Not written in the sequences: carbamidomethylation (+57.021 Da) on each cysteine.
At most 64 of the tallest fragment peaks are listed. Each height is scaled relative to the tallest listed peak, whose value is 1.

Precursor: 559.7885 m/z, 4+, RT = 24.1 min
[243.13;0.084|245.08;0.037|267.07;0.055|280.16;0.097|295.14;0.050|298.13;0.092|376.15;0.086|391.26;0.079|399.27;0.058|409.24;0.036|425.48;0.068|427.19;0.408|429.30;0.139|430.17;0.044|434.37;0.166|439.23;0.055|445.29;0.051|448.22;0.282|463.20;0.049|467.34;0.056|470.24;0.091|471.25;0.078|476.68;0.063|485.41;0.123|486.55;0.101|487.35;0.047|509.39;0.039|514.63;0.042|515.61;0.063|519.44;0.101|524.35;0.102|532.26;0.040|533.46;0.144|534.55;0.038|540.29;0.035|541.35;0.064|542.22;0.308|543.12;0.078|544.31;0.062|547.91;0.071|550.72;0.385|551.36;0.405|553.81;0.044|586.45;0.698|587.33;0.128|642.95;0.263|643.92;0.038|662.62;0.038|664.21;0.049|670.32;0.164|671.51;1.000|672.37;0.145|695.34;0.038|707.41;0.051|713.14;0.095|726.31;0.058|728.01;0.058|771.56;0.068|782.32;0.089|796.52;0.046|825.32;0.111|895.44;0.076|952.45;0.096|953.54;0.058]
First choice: VEEHVTSLGLAQNPENQSRK
Match confidence: very strong, 99%
Not ruled out: n/a
Mass error: +0.2 ppm | Bond coverage: 9 of 19 | Precursor neutral mass: 2235.125 Da | Specificity: one end was not made by the enzyme | Order taken from the database: E3-V5, Q12-K20
Assignments:
671.51,y12++
586.45,y10++
550.72,y9++
448.22,b8++ or y12+++
642.95,y11++
670.32,y18+++
533.46,b10++
524.35,b10-H2O++
952.45,b9+
713.14,y19+++
298.13,b5++
782.32,b7+
895.44,b8+
771.56,y14++
953.54,b9+ M+1
728.01,y13++
695.34,b6+

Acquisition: Recorded for this sample: run type: standard; material: synthetic tryptic peptide pool. Tandem mass spectra were obtained on Orbitrap Fusion ETD by means of CID fragmentation. Expect fragment mass errors of up to 0.5 m/z. Source: synthetic peptides.